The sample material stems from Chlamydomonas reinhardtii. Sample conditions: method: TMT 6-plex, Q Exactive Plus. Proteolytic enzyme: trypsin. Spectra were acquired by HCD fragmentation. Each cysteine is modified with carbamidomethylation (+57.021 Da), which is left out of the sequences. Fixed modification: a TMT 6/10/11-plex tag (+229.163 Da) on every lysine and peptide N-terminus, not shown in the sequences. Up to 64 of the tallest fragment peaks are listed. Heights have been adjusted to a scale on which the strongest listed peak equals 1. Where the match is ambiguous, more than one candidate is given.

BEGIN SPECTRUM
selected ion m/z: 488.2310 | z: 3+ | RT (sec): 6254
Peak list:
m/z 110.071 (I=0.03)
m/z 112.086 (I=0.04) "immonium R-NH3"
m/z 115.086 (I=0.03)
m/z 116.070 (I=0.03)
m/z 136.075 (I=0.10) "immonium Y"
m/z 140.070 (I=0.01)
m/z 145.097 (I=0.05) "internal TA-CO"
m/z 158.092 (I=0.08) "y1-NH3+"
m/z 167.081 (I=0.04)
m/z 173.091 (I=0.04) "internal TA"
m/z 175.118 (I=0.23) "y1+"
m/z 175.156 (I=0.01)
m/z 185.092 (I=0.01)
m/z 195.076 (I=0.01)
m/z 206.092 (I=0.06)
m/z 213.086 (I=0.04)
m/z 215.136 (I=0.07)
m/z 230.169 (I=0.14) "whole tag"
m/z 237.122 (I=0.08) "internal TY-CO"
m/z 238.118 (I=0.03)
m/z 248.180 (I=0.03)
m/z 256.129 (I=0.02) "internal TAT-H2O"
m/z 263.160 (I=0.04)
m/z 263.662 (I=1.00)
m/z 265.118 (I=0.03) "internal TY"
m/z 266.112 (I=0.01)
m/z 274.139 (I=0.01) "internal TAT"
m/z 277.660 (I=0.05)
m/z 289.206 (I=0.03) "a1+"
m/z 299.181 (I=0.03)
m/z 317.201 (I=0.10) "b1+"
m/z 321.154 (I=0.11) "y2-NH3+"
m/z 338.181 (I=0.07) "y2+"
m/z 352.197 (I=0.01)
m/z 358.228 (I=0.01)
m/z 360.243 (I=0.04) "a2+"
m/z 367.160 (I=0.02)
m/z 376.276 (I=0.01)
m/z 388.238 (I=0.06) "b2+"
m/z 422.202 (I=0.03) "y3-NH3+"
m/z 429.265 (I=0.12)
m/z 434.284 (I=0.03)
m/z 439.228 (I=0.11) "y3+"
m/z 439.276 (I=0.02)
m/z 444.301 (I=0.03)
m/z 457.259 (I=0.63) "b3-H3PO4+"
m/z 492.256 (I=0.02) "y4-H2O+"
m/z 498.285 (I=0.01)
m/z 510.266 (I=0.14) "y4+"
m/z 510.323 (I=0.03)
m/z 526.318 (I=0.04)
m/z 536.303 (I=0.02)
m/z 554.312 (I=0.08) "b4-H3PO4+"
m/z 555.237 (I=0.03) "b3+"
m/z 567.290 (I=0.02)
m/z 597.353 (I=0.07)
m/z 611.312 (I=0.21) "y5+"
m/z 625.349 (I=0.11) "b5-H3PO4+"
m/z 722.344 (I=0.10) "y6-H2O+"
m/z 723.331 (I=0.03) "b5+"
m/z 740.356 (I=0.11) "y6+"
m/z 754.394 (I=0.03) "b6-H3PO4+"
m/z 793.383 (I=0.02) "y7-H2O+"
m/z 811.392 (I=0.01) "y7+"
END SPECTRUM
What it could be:
#1 SAS[+79.9663]PAETATYR: near certain, 99%
Elemental formula: C56[13C]4H97N15[15N]O24P; Intensity explained: 59%; Bond coverage: 10 of 10; From protein: Uncharacterized protein (CHLRE_01g034500v5, A0A2K3E742); Protein positions: 313-323; Taxon: Chlamydomonas reinhardtii; Neutral mass: 1461.671 Da